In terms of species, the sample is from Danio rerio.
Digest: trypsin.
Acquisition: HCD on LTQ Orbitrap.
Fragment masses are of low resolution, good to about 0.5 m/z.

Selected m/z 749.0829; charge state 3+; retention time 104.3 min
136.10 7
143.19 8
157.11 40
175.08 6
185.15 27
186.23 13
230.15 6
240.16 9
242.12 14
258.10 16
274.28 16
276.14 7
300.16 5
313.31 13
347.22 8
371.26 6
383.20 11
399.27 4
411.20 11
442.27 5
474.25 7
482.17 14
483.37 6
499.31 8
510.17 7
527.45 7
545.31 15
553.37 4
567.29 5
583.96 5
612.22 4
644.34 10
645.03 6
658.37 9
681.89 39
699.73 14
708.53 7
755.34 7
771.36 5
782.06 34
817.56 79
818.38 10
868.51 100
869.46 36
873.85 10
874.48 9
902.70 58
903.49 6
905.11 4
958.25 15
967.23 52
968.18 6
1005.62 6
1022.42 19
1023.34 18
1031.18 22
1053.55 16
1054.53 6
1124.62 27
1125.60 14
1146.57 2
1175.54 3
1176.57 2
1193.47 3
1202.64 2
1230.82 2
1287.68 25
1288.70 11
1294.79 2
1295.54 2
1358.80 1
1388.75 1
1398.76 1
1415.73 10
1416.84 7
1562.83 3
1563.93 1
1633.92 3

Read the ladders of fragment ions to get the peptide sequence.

The precursor at m/z 749.0829, charge 3+, has a neutral mass of 2244.227 Da.

The y ions, taken from the C-terminus, build up from water plus a proton (19.018):
y1 175.08: +156.06 = R
y2 274.28: +99.20 = V
y4 474.25: +199.97 = a gap that may be A + E, or L/I + S, or T + V (this step gives no order)
y5 545.31: +71.06 = A
y6 658.37: +113.06 = L/I
y7 771.36: +112.99 = L/I
y8 868.51: +97.15 = P
y9 1053.55: +185.04 = K(+57.02)
y10 1124.62: +71.07 = A
y11 1287.68: +163.06 = Y
y12 1415.73: +128.05 = K/Q
y13 1562.83: +147.10 = F
y14 1633.92: +71.09 = A
What is left from the last y ion to MH+: 611.31 = an unassigned stretch

Take a proton (1.007) as the start and read the b series from the N-terminus:
b2 185.15: +184.14 = a gap that may be A + L/I, or P + S (this step gives no order)
b3 313.31: +128.16 = K/Q
b4 442.27: +128.96 = E
b5 499.31: +57.04 = G
b6 612.22: +112.91 = L/I

Reading, N- to C-terminus: (184.14 Da)(K/Q)EGLAF(K/Q)YAK[+57.0215]PLLA(199.97 Da)VR (unresolved stretches are given as masses). Each L may be isoleucine.

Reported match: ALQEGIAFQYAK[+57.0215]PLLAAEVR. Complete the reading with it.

184.14 Da is AL, whose residues add up to 184.121.
199.97 Da is AE, whose residues add up to 200.080.
Its calculated mass is 2244.227 Da, and the precursor gives 2244.227.

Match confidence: highly likely
Annotated peaks:
136.10,imm(Y)
157.11,a2 or y1-H2O
175.08,y1
185.15,b2
274.28,y2
313.31,b3
442.27,b4
474.25,y4
482.17,b5-NH3
483.37,b5-NH3 iso1
499.31,b5
545.31,y5
612.22,b6
644.34,y11^2
658.37,y6
681.89,y18-H2O^3
708.53,y12^2
771.36,y7
782.06,y13^2
817.56,y14^2
868.51,y8
869.46,y8 iso1
873.85,y15^2
902.70,y16^2
958.25,y17-H2O^2
967.23,y17^2
1031.18,y18^2
1053.55,y9
1054.53,y9 iso1
1124.62,y10
1125.60,y10 iso1
1175.54,b11-NH3
1176.57,b11-NH3 iso1
1287.68,y11
1288.70,y11 iso1
1415.73,y12
1416.84,y12 iso1
1562.83,y13
1563.93,y13 iso1
1633.92,y14